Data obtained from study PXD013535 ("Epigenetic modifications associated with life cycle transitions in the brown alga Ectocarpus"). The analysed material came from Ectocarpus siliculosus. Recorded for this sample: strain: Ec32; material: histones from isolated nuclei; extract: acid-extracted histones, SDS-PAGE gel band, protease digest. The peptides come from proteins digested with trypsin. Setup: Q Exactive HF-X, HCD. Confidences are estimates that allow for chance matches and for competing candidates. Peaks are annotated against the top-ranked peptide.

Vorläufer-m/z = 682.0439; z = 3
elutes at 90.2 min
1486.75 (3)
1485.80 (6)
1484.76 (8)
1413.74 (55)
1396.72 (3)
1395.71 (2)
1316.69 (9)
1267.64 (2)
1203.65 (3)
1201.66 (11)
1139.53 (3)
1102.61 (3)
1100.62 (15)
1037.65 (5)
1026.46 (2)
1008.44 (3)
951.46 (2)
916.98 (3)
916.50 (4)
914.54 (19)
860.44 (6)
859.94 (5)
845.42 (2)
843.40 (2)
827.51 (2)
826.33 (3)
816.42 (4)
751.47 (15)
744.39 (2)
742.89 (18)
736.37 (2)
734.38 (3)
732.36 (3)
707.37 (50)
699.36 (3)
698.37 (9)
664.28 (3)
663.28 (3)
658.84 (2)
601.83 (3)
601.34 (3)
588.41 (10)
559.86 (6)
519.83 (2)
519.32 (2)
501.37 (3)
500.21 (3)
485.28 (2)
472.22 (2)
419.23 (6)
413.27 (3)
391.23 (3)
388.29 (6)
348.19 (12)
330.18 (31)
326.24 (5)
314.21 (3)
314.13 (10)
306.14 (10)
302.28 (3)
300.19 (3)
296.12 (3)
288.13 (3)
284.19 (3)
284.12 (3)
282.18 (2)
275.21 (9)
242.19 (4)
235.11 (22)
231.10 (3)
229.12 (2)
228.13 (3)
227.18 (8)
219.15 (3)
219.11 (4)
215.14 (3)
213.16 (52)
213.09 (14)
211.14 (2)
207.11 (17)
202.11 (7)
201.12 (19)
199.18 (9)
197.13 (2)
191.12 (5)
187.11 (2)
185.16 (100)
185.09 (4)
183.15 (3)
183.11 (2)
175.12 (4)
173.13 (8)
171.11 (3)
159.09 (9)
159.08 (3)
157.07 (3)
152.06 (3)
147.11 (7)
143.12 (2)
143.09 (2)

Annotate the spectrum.
y1 (147.11) | imm(W) (159.09) | int LS-CO (173.13) | int LS-H2O (183.11) | int PD-CO (185.09) | a2 (185.16) | int FA-CO (191.12) | int IL-CO (199.18) | int LS (201.12) | int SF-CO (207.11) | int PD (213.09) | b2 (213.16) | int FA (219.11) | int IL (227.18) | int SF (235.11) | int LK (242.19) | y2 (275.21) | int APD (284.12) | int TW (288.13) | int PDT-H2O (296.12) | int SFA (306.14) | int PDT (314.13) | int ILS (314.21) | b3 (326.24) | int LSF-H2O (330.18) | int LSF (348.19) | y3 (388.29) | b4 (413.27) | int LSFA (419.23) | int PDTW (500.21) | y4 (501.37) | y5 (588.41) | y9++ (601.34) | y10++ (658.84) | int PDTWY (663.28) | y11-H2O++ (698.37) | y11++ (707.37) | y12-NH3++ (734.38) | y12++ (742.89) | y6 (751.47) | y13++ (816.42) | y14++ (859.94) | y7 (914.54) | y8 (1100.62) | y9 (1201.66) | y10 (1316.69) | y11-NH3 (1396.72) | y11 (1413.74) | y12 (1484.76)

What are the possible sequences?
VILSFAPDTWYYSLLKK
Chance of being right: 99%

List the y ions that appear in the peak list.
y1, y2, y3, y4, y5, y6, y7, y8, y9, y10, y11, y12, y13 and y14.

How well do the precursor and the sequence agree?
+0.9 ppm, based on a calculated m/z of 682.0433.